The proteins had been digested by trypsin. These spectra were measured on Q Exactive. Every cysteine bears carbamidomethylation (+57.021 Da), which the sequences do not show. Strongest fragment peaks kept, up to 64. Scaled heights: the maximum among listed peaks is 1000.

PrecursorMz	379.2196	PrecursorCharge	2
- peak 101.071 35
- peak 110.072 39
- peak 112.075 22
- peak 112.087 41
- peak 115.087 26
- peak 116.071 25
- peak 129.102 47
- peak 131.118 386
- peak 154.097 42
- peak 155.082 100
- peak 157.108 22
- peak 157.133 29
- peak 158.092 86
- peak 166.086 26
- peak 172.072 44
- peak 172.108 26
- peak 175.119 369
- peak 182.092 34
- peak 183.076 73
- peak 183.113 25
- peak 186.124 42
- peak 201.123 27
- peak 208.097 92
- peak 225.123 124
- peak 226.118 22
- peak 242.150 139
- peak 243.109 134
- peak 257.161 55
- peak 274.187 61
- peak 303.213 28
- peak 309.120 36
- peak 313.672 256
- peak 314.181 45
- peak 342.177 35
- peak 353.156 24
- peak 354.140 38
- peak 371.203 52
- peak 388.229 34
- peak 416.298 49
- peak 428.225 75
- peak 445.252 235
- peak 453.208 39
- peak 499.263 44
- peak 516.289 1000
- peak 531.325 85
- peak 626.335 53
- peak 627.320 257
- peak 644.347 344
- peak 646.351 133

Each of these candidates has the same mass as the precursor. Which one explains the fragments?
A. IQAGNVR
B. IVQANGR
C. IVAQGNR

Pick A, IQAGNVR.

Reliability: very high
Peak labels:
  175.12 y1
  274.19 y2
  388.23 y3
  445.25 y4
  516.29 y5
  644.35 y6
  242.15 b2
  157.11 y1-H2O
  158.09 y1-NH3
  257.16 y2-NH3
  371.20 y3-NH3
  428.23 y4-NH3
  499.26 y5-NH3
  627.32 y6-NH3
  225.12 b2-NH3
  172.07 internal GN
  243.11 internal AGN
  342.18 internal AGNV
  101.07 imm Q
  112.09 imm R-NH3